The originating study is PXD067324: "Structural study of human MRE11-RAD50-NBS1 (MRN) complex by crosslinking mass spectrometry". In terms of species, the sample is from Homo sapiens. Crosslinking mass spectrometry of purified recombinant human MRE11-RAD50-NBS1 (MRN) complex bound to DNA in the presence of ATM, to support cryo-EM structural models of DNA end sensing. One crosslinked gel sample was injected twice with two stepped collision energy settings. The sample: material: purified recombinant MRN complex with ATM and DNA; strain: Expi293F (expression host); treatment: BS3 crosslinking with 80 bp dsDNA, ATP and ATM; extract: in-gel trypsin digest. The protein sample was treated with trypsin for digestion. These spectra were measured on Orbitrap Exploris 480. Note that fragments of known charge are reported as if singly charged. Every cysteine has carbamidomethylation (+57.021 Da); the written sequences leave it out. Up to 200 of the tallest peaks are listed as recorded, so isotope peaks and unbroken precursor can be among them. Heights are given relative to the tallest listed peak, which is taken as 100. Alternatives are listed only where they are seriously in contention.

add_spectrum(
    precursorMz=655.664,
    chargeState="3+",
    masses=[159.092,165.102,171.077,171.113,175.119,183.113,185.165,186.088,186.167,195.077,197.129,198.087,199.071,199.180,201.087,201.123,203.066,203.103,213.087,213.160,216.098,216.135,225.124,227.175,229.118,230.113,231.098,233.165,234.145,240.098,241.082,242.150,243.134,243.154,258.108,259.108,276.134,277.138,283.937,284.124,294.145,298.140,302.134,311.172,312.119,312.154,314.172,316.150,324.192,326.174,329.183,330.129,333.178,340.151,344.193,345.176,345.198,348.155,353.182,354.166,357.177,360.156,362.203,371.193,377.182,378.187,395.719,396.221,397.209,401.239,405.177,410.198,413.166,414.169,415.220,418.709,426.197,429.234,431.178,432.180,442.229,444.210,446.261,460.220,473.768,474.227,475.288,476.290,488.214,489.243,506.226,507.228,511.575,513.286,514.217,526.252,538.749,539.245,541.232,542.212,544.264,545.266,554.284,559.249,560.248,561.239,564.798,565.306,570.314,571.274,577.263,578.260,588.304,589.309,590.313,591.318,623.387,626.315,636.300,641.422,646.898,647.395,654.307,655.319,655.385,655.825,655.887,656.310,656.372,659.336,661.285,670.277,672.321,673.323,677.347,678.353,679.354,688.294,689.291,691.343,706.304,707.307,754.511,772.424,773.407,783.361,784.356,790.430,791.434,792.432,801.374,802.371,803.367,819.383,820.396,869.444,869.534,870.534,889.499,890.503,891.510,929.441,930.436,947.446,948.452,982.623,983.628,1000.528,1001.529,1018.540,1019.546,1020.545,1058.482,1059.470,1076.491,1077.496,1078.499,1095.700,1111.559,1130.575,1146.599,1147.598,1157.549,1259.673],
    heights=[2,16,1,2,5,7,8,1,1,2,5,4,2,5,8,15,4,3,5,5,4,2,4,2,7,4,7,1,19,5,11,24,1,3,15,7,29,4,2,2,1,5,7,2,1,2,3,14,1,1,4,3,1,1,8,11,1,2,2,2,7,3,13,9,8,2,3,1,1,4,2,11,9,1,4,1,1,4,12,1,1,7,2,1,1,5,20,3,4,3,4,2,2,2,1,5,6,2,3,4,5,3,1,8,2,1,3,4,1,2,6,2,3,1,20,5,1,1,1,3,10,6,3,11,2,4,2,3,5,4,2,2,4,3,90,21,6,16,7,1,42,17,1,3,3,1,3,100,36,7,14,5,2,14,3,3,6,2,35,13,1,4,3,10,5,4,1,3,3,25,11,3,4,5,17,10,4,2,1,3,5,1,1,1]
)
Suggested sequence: FQTEAELQEVISDLQSK
Estimated confidence: 99%
Molecular formula: C85H137N21O32
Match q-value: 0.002
Protein's organism: Homo sapiens
Peptide ends: one end was not made by the enzyme
Order not shown by the fragments: F1-Q2, S16-K17
Peak annotations: 183.113 [internal IS-H2O]; 185.165 [internal VI-CO]; 186.167 [internal VI-CO isotope]; 198.087 [internal QS-H2O]; 201.087 [internal EA]; 201.123 [internal IS]; 203.066 [internal SD]; 203.103 [internal TE-CO]; 213.087 [internal TE-H2O]; 213.160 [internal VI]; 216.098 [internal QS]; 216.135 [y2-H2O]; 225.124 [internal EL-H2O]; 229.118 [internal EV]; 230.113 [internal QT]; 231.098 [internal TE]; 234.145 [y2]; 240.098 [internal QE-H2O]; 242.150 [internal LQ]; 243.134 [internal EL]; 243.154 [internal LQ isotope]; 258.108 [internal QE]; 259.108 [b2-NH3]; 276.134 [b2]; 277.138 [b2 isotope]; 284.124 [internal TEA-H2O]; 298.140 [internal ISD-H2O]; 302.134 [internal TEA]; 311.172 [internal LQS-H2O]; 312.119 [internal EAE-H2O]; 314.172 [internal AEL]; 316.150 [internal ISD]; 329.183 [internal LQS]; 330.129 [internal EAE]; 344.193 [y3-H2O]; 345.176 [y3-NH3]; 345.198 [y3-H2O isotope]; 353.182 [internal ELQ-H2O]; 357.177 [internal QEV]; 360.156 [b3-NH3]; 362.203 [y3]; 371.193 [internal ELQ]; 377.182 [b3]; 378.187 [b3 isotope]; 395.719 [y7(2+)]; 396.221 [y7(2+) isotope]; 415.220 [internal VISD]; 429.234 [internal EVIS]; 431.178 [internal TEAE]; 432.180 [internal TEAE isotope]; 442.229 [internal AELQ]; 444.210 [internal SDLQ]; 475.288 [y4]; 476.290 [y4 isotope]; 488.214 [b4-H2O]; 506.226 [b4]; 507.228 [b4 isotope]; 559.249 [b5-H2O]; 560.248 [b5-H2O isotope]; 564.798 [y10-H2O(2+)]; 577.263 [b5]; 590.313 [y5]; 591.318 [y5 isotope]; 659.336 [y6-H2O]; 677.347 [y6]; 678.353 [y6 isotope]; 679.354 [y6 2nd isotope]; 688.294 [b6-H2O]; 689.291 [b6-H2O isotope]; 706.304 [b6]; 707.307 [b6 isotope]; 772.424 [y7-H2O]; 773.407 [y7-NH3]; 790.430 [y7]; 791.434 [y7 isotope]; 792.432 [y7 2nd isotope]; 801.374 [b7-H2O]; 802.371 [b7-H2O isotope]; 819.383 [b7]; 889.499 [y8]; 890.503 [y8 isotope]; 891.510 [y8 2nd isotope]; 929.441 [b8-H2O]; 930.436 [b8-H2O isotope]; 947.446 [b8]; 948.452 [b8 isotope]; 1000.528 [y9-H2O]; 1001.529 [y9-H2O isotope]; 1018.540 [y9]; 1019.546 [y9 isotope]; 1020.545 [y9 2nd isotope]; 1058.482 [b9-H2O]; 1059.470 [b9-NH3]; 1076.491 [b9]; 1077.496 [b9 isotope]; 1078.499 [b9 2nd isotope]; 1146.599 [y10]; 1147.598 [y10 isotope]; 1157.549 [b10-H2O]; 1259.673 [y11]